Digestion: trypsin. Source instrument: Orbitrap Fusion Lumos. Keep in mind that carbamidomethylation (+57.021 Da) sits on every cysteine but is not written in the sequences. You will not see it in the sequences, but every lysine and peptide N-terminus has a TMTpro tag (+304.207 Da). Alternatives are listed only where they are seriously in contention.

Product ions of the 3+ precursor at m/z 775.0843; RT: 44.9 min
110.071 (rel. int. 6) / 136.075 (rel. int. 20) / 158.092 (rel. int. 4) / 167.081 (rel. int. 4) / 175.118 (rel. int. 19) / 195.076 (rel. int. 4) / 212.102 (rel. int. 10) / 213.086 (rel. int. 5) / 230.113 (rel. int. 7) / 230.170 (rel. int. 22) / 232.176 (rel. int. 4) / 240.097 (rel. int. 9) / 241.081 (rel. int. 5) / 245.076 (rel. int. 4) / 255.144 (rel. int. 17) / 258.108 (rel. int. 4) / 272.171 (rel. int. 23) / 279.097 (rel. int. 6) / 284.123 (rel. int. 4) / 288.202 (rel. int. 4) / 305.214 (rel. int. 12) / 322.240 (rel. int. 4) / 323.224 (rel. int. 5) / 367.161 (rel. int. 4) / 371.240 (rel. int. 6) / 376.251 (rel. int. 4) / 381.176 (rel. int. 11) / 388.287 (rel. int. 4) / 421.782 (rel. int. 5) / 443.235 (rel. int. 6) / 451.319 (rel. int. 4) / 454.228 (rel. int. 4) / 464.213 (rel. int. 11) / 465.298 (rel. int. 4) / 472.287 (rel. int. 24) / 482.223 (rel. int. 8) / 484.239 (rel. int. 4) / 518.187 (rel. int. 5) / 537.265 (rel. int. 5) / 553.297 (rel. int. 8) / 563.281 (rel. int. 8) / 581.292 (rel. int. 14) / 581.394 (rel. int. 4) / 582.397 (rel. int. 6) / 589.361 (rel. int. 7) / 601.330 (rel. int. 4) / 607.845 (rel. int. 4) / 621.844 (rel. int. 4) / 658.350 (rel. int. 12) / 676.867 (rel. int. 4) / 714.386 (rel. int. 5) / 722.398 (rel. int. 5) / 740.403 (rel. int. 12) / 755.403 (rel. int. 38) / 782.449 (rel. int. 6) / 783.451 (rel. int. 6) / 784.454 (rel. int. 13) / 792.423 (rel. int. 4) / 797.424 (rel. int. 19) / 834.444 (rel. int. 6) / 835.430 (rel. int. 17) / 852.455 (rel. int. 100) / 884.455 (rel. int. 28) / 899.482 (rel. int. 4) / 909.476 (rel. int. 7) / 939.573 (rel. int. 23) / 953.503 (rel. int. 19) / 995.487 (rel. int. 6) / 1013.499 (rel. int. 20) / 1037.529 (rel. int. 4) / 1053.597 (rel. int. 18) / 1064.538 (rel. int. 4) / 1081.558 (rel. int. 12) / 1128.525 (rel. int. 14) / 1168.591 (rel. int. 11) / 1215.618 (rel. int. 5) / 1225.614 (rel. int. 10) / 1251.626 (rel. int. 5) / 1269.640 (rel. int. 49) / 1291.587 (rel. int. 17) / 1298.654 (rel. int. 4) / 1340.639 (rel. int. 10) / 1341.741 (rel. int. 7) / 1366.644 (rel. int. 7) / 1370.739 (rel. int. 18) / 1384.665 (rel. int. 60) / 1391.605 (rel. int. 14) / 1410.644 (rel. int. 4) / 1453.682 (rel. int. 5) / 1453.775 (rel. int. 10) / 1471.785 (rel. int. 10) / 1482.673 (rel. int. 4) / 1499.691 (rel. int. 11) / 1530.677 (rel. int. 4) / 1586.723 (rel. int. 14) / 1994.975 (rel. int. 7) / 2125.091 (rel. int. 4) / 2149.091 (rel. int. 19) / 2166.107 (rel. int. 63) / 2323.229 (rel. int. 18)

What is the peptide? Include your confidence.
KSN[+0.9840]DTSQTPPGETVPR 0.99

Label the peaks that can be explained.
y1-NH3	158.092
y1	175.118
internal-QT-H2O	212.102
internal-QT	230.113
y2-NH3	255.144
y2	272.171
internal-PGE	284.123
whole tag	305.214
y3	371.240
internal-PPGE	381.176
y4	472.287
internal-PPGET	482.223
internal-PGETV	484.239
internal-PPGETV	581.292
y5	601.330
b6++	621.844
y6	658.350
b7-H2O++	676.867
y7	755.403
y8-H2O	834.444
y8-NH3	835.430
y8	852.455
b3	939.573
y9	953.503
y10-NH3	1064.538
y10	1081.558
y11	1168.591
y12-H2O	1251.626
y12	1269.640
y13-H2O	1366.644
b7	1370.739
y13	1384.665
b8-H2O	1453.775
b8	1471.785
y14-NH3	1482.673
y14	1499.691
y15	1586.723
precursor	2323.229

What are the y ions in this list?
y1, y2, y3, y4, y5, y6, y7, y8, y9, y10, y11, y12, y13, y14 and y15.